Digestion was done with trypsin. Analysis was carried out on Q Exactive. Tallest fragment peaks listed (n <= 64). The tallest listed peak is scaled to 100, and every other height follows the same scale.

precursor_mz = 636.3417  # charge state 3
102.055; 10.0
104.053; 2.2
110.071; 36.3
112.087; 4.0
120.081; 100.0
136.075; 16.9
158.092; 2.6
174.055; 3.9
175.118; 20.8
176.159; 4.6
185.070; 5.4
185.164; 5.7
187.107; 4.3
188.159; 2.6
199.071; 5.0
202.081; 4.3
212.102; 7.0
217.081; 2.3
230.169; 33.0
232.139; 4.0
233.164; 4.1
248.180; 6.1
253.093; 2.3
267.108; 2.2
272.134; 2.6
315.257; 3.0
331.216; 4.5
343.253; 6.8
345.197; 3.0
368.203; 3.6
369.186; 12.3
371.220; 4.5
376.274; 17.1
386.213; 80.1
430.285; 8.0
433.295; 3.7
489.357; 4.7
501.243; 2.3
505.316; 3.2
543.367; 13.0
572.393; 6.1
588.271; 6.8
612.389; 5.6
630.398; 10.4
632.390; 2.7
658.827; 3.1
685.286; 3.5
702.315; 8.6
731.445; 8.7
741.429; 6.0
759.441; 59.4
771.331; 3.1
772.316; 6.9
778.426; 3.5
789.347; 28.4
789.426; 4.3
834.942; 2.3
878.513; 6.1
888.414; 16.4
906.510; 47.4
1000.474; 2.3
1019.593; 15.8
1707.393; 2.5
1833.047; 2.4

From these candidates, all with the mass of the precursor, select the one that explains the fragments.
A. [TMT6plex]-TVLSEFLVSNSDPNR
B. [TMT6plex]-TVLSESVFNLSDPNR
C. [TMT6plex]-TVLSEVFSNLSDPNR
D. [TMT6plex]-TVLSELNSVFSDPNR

A, that is, [TMT6plex]-TVLSEFLVSNSDPNR.

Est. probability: 0.99
Annotation: 102.055 imm E, 112.087 imm R-17, 120.081 imm F, 158.092 y1-17, 175.118 y1, 187.107 int VS, 199.071 int SE-18, 202.081 int SN, 212.102 int PN, 217.081 int SE, 230.169 cleaved tag, 272.134 y2-17, 331.216 b1, 368.203 y3-18, 369.186 y3-17, 386.213 y3, 430.285 b2, 501.243 y4, 543.367 b3, 588.271 y5, 612.389 b4-18, 630.398 b4, 685.286 y6-17, 702.315 y6, 731.445 a5, 741.429 b5-18, 759.441 b5, 771.331 y7-18, 772.316 y7-17, 789.347 y7, 878.513 a6, 888.414 y8, 906.510 b6, 1019.593 b7